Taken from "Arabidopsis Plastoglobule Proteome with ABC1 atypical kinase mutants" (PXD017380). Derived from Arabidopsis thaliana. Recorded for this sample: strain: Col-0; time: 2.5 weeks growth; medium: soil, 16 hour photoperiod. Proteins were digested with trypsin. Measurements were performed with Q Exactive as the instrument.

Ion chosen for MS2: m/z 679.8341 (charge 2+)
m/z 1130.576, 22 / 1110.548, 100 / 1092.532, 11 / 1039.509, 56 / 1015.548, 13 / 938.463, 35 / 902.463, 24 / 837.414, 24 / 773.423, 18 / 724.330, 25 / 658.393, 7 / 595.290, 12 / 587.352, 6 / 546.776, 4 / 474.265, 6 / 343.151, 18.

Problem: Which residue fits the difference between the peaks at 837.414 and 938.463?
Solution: The gap amounts to 101.049; the matching residue is threonine (T) at residue mass 101.048.

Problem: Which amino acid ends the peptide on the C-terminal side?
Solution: The residue is arginine (R).

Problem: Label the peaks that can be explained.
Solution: 546.776 is y9-H2O 2+, 595.290 is y4, 724.330 is y5, 837.414 is y6, 938.463 is y7, 1039.509 is y8, 1092.532 is y9-H2O, 1110.548 is y9

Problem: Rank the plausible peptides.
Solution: TFATTLEQEYR (0.99)

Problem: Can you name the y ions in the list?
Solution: y4, y5, y6, y7, y8 and y9.

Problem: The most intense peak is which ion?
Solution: m/z 1110.548 = y9; the last 9 residues (ATTLEQEYR), charge 1+.

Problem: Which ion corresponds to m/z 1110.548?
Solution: mz=1110.548; ion=y9; description=the last 9 residues (ATTLEQEYR), charge 1+